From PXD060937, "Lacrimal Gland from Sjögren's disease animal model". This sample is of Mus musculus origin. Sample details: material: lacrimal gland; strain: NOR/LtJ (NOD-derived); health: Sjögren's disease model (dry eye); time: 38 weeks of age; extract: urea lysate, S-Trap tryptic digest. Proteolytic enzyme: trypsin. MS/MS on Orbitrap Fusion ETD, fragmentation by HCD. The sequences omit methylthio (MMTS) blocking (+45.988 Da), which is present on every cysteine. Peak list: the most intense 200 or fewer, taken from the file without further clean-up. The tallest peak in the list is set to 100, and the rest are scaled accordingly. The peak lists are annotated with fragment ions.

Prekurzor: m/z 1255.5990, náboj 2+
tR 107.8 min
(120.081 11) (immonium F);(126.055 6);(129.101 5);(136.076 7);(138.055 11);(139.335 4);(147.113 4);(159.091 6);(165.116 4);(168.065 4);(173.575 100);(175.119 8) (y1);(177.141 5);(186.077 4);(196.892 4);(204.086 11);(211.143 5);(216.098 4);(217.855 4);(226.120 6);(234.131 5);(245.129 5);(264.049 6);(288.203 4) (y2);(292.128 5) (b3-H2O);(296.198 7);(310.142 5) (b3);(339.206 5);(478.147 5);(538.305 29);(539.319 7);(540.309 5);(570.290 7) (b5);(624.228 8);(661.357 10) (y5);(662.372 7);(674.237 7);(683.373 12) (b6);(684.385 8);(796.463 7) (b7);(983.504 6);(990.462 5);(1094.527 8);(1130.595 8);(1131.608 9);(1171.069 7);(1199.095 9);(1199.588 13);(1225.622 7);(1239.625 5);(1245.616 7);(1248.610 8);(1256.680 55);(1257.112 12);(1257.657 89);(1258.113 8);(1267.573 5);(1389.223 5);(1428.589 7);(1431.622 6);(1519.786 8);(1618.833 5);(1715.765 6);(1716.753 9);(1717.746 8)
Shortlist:
1. DPPLFLISCFSPSFHDFPELR (high)
Formula: C118H168N26O31S2
Calculated monoisotopic mass: 2509.1810 Da
Explained intensity: 10%
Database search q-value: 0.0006
Protein's organism: Mus musculus
Residues whose order the peaks leave open: D1-P3, L4-F5, S8-D16, F17-E19